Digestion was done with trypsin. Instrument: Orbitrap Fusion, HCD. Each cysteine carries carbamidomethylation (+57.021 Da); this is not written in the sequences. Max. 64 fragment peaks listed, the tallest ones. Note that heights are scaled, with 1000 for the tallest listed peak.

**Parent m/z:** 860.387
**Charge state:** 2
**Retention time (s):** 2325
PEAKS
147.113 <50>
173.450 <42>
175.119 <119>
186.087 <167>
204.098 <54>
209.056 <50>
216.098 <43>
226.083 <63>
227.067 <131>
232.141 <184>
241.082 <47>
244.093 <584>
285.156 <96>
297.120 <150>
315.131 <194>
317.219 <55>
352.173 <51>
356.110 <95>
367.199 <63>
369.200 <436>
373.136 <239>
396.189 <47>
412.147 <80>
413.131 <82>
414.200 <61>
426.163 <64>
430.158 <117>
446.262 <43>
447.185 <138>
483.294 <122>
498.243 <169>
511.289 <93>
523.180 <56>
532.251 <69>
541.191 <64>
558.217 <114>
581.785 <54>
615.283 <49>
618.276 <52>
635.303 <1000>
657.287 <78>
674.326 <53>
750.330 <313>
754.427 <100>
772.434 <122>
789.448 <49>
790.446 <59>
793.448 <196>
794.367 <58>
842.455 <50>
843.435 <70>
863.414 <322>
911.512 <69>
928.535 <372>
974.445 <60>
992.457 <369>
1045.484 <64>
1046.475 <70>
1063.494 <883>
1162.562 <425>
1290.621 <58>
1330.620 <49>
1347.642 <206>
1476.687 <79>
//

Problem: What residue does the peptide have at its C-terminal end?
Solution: Arginine (R)

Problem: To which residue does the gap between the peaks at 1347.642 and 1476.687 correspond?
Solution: It works out to 129.045, which fits glutamate (E) (residue mass 129.043).

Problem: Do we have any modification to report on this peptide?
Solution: Nope.

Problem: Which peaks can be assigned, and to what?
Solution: 175.119 (y1), 232.141 (y2), 369.200 (y3), 498.243 (y4), 635.303 (y5), 750.330 (y6), 863.414 (y7), 992.457 (y8), 1063.494 (y9), 532.251 (y9^2), 1162.562 (y10), 581.785 (y10^2), 1290.621 (y11), 1347.642 (y12), 674.326 (y12^2), 1476.687 (y13), 244.093 (b2), 373.136 (b3), 430.158 (b4), 558.217 (b5), 657.287 (b6), 352.173 (y3-NH3), 618.276 (y5-NH3), 974.445 (y8-H2O), 1045.484 (y9-H2O), 1046.475 (y9-NH3), 1330.620 (y12-NH3), 794.367 (y14-NH3^2), 226.083 (b2-H2O), 227.067 (b2-NH3), 356.110 (b3-NH3), 412.147 (b4-H2O), 413.131 (b4-NH3), 541.191 (b5-NH3), 216.098 (a2), 186.087 (int(GQ)), 285.156 (int(GQV)), 297.120 (int(QEG-H2O)), 315.131 (int(QEG)), 414.200 (int(EGQV))

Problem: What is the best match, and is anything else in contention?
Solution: DQEGQVAEIDHEHGR [confident, 99%]